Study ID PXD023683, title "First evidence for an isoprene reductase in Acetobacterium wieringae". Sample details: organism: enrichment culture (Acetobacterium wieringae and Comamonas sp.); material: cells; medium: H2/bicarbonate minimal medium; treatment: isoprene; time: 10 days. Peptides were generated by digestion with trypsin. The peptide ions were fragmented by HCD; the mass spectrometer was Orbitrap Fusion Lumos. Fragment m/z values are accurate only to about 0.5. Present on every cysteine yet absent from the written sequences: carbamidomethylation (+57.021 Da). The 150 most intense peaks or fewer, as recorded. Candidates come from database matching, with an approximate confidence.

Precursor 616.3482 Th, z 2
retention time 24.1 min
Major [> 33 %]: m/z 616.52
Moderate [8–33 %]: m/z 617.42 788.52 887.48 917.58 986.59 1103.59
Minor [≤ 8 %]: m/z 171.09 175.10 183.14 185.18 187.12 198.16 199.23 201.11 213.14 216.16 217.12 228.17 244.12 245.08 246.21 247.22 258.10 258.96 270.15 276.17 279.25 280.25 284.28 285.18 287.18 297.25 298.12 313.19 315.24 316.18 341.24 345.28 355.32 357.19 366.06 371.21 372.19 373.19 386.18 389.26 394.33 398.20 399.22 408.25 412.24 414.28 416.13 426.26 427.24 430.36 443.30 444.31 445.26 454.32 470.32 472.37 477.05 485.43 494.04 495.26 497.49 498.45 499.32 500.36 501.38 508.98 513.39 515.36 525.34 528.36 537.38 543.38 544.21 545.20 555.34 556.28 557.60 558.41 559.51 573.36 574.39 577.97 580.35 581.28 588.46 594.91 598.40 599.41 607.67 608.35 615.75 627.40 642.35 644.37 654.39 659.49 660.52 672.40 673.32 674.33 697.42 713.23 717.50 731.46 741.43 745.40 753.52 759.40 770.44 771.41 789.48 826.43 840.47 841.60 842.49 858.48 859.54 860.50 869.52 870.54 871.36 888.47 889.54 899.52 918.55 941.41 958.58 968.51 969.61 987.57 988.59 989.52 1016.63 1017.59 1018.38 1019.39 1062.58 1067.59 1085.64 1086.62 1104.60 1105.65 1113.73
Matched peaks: 246.21 = y2, 345.28 = y3, 501.38 = y5, 558.41 = y6, 659.49 = y7, 788.52 = y8, 917.58 = y9, 1016.63 = y10, 1103.59 = y11, 216.16 = b2, 315.24 = b3, 573.36 = b5, 674.33 = b6, 731.46 = b7, 887.48 = b9, 986.59 = b10, 1085.64 = b11, 228.17 = y2-H2O, 899.52 = y9-H2O, 198.16 = b2-H2O, 199.23 = b2-NH3, 297.25 = b3-H2O, 426.26 = b4-H2O, 555.34 = b5-H2O, 770.44 = b8-H2O, 771.41 = b8-NH3, 869.52 = b9-H2O, 968.51 = b10-H2O, 1067.59 = b11-H2O, 859.54 = a9, 958.58 = a10, 607.67 = parent-H2O(2+), 559.51 = y6+i, 574.39 = b5+i, 660.52 = y7+i, 789.48 = y8+i, 888.47 = b9+i, 918.55 = y9+i, 969.61 = b10-H2O+i, 987.57 = b10+i, 1017.59 = y10+i, 1104.60 = y11+i
Top hit: KSVEETGGVVVK, probability 0.99
Molecular formula: C53H94N14O19 | Calculated mass: 1230.6820 Da | Precursor error: -0.1 ppm | Cleavages seen: 10 of 11